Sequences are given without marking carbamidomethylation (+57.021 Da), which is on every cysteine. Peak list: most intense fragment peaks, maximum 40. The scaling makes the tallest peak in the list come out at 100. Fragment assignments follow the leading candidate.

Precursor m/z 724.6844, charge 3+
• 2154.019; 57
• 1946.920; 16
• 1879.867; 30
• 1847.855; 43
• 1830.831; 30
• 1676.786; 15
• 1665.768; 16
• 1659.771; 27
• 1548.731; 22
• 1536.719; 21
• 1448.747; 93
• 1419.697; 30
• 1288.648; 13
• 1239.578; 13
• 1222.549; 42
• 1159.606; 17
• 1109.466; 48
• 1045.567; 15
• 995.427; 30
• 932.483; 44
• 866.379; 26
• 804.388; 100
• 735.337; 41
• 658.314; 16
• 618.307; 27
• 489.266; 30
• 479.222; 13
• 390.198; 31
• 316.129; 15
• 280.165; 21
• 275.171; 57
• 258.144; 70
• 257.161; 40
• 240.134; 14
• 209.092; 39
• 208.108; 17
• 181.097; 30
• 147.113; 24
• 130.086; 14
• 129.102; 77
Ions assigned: 147.11 = y1, 275.17 = y2, 390.20 = y3, 489.27 = y4, 618.31 = y5, 804.39 = y6, 932.48 = y7, 1045.57 = y8, 1159.61 = y9, 1288.65 = y10, 1419.70 = y11, 1548.73 = y12, 1676.79 = y13, 1847.86 = y15, 1946.92 = y16, 129.10 = y1-H2O, 130.09 = y1-NH3, 257.16 = y2-H2O, 258.14 = y2-NH3, 1659.77 = y13-NH3, 1830.83 = y15-NH3, 208.11 = b2-H2O, 209.09 = b2-NH3, 479.22 = b5-NH3, 735.34 = b7-H2O, 866.38 = b8-H2O, 995.43 = b9-H2O, 1109.47 = b10-H2O, 1222.55 = b11-H2O, 1536.72 = b13-H2O, 1665.77 = b14-H2O, 1879.87 = b16-H2O, 316.13 = internal WE
Suggested sequence: QPVGNQEMENLKWEVDQK
Reliability: very strong
Other candidates: none found
Mass error: -0.2 ppm | Residues whose order the peaks leave open: Q1-P2, G4-N5

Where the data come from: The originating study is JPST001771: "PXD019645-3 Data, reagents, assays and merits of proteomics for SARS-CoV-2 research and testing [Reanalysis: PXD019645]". Experimental condition: material: cells. Proteins were digested with trypsin. The instrument was Orbitrap Fusion Lumos.